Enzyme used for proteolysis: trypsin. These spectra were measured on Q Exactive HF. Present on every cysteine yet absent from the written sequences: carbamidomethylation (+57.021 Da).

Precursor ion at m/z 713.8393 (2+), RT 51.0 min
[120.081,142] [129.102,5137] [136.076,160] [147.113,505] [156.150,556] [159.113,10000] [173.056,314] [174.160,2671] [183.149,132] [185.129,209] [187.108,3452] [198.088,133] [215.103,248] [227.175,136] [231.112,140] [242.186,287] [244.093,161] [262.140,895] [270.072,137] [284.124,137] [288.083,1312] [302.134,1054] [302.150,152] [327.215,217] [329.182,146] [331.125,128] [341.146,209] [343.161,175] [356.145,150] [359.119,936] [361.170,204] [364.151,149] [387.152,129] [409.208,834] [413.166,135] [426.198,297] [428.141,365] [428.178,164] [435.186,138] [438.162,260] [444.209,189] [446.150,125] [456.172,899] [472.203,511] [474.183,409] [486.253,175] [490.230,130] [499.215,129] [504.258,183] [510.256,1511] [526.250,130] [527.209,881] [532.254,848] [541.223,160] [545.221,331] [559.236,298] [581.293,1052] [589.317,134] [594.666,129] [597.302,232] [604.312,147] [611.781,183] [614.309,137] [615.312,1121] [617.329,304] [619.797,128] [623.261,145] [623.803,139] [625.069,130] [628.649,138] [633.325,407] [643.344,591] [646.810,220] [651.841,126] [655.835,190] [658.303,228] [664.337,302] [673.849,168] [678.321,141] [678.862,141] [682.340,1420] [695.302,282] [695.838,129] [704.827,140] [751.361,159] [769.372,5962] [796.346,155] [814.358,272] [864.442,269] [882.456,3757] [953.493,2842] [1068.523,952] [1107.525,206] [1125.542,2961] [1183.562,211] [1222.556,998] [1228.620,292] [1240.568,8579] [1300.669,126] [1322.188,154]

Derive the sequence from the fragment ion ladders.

In neutral form, the 2+ precursor at m/z 713.8393 has a mass of 1425.664 Da.

The y ions, taken from the C-terminus, build up from water plus a proton (19.018):
y1 147.113: +128.095 = K
y2 262.140: +115.027 = D
y3 409.208: +147.068 = F
y4 510.256: +101.048 = T
y5 581.293: +71.037 = A
y6 682.340: +101.047 = T
y7 769.372: +87.032 = S
y8 882.456: +113.084 = L/I
y9 953.493: +71.037 = A
y10 1068.523: +115.030 = D
y11 1125.542: +57.019 = G
y12 1240.568: +115.026 = D
From: last y ion; to: whole peptide (MH+); difference: 186.10 = a gap consistent with S + V

b ladder, starting at 1.007 for a proton, read from the N-terminus:
b2 187.108: +186.101 = a gap consistent with S + V
b3 302.134: +115.026 = D
b5 474.183: +172.049 = a gap consistent with D + G
b6 545.221: +71.038 = A
b7 658.303: +113.082 = L/I

Putting the steps together: <186.101>DGDALSTATFDK. This is not a full sequence. I and L are not distinguished.

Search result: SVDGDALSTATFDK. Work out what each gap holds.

186.101 Da is SV, whose residues add up to 186.100.
The peptide's calculated mass is 1425.662 Da.

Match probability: 99%
Labelled peaks: 120.081 imm. F, 129.102 y1-H2O+, 147.113 y1+, 159.113 a2+, 173.056 DG internal, 185.129 AL internal, 187.108 b2+, 215.103 VD internal, 244.093 GDA internal, 262.140 y2+, 284.124 b3-H2O+, 288.083 DGD internal, 302.134 b3+, 341.146 b4-H2O+, 359.119 DGDA internal, 361.170 STAT internal, 364.151 TFD internal, 387.152 VDGD internal, 409.208 y3+, 435.186 ATFD internal, 456.172 b5-H2O+, 474.183 b5+, 510.256 y4+, 526.250 y10-NH3++, 527.209 b6-H2O+, 545.221 b6+, 581.293 y5+, 611.781 y12-H2O++, 658.303 b7+, 682.340 y6+, 704.827 prec-H2O++, 751.361 y7-H2O+, 769.372 y7+, 864.442 y8-H2O+, 882.456 y8+, 953.493 y9+, 1068.523 y10+, 1107.525 y11-H2O+, 1125.542 y11+, 1222.556 y12-H2O+, 1240.568 y12+